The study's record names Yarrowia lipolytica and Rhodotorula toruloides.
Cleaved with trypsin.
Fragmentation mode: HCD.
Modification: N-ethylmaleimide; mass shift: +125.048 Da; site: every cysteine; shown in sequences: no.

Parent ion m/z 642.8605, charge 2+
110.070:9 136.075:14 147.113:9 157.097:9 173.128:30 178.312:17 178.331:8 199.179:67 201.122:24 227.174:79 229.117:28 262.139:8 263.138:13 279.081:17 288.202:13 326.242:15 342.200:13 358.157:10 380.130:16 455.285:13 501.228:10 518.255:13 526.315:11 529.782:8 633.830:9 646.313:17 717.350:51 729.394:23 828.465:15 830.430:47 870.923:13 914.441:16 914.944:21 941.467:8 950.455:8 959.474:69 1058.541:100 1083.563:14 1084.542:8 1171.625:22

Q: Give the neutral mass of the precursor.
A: In daltons, 1283.706, from (m/z − 1.00728) × 2.

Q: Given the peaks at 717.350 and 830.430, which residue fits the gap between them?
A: With a residue mass of 113.084, leucine or isoleucine (L/I) matches the gap of 113.080.

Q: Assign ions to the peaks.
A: y(1) = 147.113, y(2) = 262.139, y(4) = 518.255, y(5) = 646.313, y(6) = 717.350, y(7) = 830.430, y(8) = 959.474, y(9) = 1058.541, y(10) = 1171.625, b(2) = 227.174, b(3) = 326.242, b(4) = 455.285, y(4)-NH3 = 501.228, y(8)-H2O = 941.467, a(2) = 199.179, internal VE-CO = 201.122, internal VE = 229.117, internal LVE = 342.200

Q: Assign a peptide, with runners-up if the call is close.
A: ILVELAQQQDK (confident, 99%)